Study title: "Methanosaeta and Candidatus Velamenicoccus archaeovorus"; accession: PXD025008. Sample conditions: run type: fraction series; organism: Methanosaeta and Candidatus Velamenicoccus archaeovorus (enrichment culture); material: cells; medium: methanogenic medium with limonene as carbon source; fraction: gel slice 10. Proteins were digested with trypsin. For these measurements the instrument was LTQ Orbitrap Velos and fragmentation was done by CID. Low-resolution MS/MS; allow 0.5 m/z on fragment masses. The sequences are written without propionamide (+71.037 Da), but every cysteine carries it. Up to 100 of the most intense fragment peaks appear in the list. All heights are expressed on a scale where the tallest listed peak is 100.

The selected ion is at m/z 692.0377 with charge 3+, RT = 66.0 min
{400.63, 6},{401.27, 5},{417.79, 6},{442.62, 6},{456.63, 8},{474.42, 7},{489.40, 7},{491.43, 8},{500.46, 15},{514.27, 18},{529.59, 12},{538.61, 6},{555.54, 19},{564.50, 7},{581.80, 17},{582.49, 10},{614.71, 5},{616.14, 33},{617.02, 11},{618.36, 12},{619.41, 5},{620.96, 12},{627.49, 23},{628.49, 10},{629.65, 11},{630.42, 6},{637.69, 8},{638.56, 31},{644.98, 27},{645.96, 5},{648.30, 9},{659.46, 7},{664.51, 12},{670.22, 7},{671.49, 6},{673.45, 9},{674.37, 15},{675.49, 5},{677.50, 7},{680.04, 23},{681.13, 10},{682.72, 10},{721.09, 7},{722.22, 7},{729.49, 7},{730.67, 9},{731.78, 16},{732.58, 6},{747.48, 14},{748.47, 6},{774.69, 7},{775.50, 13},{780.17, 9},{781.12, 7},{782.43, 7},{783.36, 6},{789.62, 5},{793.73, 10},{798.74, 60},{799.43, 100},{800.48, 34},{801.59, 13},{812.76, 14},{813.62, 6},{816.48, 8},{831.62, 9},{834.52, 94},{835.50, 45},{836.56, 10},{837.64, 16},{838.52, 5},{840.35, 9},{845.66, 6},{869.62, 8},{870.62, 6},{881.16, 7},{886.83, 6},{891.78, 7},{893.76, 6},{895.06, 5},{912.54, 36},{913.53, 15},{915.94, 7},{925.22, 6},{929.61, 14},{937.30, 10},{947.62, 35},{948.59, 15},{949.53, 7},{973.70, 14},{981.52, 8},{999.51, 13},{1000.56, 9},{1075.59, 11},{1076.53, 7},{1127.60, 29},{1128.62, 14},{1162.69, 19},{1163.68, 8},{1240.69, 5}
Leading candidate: REDILGDISQISEETLKK
Estimated probability: 99%
PTMs: none | Chemical formula: C88H152N24O33 | Theoretical neutral mass: 2073.0954 Da | Intensity explained: 55% | Measured neutral mass: 2073.091 Da
Explained peaks: 799.43: b7 | 834.52: y7 | 835.50: y7 isotope | 912.54: b8 | 947.62: y8 | 800.48: b7 isotope | 638.56: y11^2+ | 1127.60: b10 | 627.49: b5 | 1162.69: y10 | 514.27: b4 | 581.80: y10^2+ | 837.64: y15^2+ | 948.59: y8 isotope | 913.53: b8 isotope | 500.46: b9^2+ | 747.48: y6 | 929.61: y8-18 | 1128.62: b10 isotope | 999.51: b9 | 618.36: y5 | 664.51: b12^2+ | 620.96: b11^2+ | 1075.59: y9 | 628.49: b5 isotope | 793.73: b14^2+ | 1000.56: b9 isotope | 1163.68: y10 isotope | 981.52: b9-18 | 816.48: y7-18 | 564.50: b10^2+ | 489.40: y4 | 782.43: b7-17 | 1076.53: y9 isotope | 417.79: y7^2+ | 748.47: y6 isotope | 895.06: y16^2+ | 401.27: b3 | 619.41: y5 isotope | 1240.69: b11